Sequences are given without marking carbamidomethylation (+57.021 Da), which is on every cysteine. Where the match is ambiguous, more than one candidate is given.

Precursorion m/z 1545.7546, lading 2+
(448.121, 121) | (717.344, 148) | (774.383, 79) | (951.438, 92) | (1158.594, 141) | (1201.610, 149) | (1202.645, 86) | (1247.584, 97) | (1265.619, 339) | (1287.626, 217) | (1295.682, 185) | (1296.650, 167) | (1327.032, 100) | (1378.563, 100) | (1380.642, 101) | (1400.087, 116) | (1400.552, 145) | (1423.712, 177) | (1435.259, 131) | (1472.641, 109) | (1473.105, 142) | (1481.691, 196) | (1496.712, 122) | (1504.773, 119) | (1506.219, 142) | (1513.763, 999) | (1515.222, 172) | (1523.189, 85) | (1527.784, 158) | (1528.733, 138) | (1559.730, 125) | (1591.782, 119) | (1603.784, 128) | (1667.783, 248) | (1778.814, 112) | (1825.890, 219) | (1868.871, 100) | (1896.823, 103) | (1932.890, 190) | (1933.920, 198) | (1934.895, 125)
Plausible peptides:
#1 (+26)-VLYDAEISQIHQSVTDTNVILSM(ox)DNSR	35%
Precursor neutral mass: 3089.495 Da
Matched peaks: y8 951.438; y11 1265.619; y12 1380.642; y13 1481.691; y15 1667.783; y17 1932.890; y23²⁺ 1287.626; b6 717.344; b10 1158.594; b11 1295.682; b12 1423.712; b16 1825.890; y11-CH4SO 1201.610; y11-H2O 1247.584; y15-CH4SO 1603.784; y16-NH3 1778.814; b14-H2O 1591.782

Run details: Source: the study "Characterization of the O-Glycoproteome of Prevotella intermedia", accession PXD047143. Sampled organism(s): Prevotella intermedia ATCC 25611 = DSM 20706. The sample: strain: ATCC 25611. Proteins were subjected to digestion with trypsin. Spectrometer: Orbitrap Fusion Lumos.